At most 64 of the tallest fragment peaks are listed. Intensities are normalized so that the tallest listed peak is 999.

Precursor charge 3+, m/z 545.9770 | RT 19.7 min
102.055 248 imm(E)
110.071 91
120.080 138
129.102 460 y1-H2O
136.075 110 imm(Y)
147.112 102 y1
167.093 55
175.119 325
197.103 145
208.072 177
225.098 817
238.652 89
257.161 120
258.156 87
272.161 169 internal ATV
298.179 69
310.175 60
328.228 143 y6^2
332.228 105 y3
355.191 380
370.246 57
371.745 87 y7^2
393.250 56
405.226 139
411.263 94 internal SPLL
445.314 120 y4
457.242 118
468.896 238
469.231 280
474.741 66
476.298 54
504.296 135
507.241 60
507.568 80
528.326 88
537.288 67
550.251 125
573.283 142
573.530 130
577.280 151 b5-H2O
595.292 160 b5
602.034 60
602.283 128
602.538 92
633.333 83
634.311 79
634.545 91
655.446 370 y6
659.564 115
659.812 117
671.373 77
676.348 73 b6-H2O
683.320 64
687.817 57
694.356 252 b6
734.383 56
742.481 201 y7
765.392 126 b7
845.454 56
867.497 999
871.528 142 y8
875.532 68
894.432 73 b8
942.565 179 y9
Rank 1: KYMATVAESPLLGKK, probability 0.99
Chemical formula: C74H126N18O21S
Calculated mass: 1634.9066 Da
Precursor mass error: +1.6 ppm
Explained intensity: 34%
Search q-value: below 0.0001
Taxon: Akkermansia muciniphila
Observed mass: 1634.909 Da

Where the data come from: The biological source of the sample is Akkermansia muciniphila ATCC BAA-835. Sample conditions: strain: MucT (ATCC BAA-835); material: cells; medium: basal medium; treatment: vehicle control; time: 21 h. The proteins had been digested by trypsin. The instrument was Orbitrap Exploris 480, and the fragmentation method was HCD.